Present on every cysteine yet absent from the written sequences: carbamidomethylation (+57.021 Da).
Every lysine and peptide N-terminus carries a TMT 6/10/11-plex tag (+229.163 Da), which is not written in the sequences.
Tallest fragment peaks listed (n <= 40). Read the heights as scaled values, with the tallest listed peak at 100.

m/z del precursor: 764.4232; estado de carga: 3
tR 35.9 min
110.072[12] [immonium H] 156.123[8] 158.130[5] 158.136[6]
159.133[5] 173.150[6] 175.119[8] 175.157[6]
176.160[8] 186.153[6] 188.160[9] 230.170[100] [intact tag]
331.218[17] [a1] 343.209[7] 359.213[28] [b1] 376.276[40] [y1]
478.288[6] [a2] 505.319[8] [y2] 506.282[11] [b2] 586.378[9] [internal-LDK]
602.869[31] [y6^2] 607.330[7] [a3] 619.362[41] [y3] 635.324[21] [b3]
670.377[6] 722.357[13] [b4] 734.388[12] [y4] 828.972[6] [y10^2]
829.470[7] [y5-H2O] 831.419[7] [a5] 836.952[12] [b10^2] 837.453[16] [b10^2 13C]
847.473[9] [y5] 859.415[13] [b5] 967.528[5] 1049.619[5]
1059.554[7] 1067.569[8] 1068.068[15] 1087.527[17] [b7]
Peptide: EFESHLDKLDNEK
Match confidence: 99%
Molecular formula: C93[13C]12H166N21[15N]3O32 | Calculated monoisotopic mass: 2290.2414 Da | Backbone bonds with an ion: 11 of 12 | Protein's organism: Mus musculus | Observed mass: 2290.248 Da | Order not shown by the fragments: L6-D7

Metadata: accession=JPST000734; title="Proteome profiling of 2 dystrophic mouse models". Source species: Mus musculus. Conditions of this sample: strain: C57BL/6 background; material: tibialis anterior muscle; health: mixed: healthy and Duchenne muscular dystrophy models; multiplexed genotypes: wild type, mdx, mdx52 (3 mice each); fraction: IEF fraction 49. The peptides come from proteins digested with trypsin. Fragment spectra were generated by HCD and measured on Q Exactive.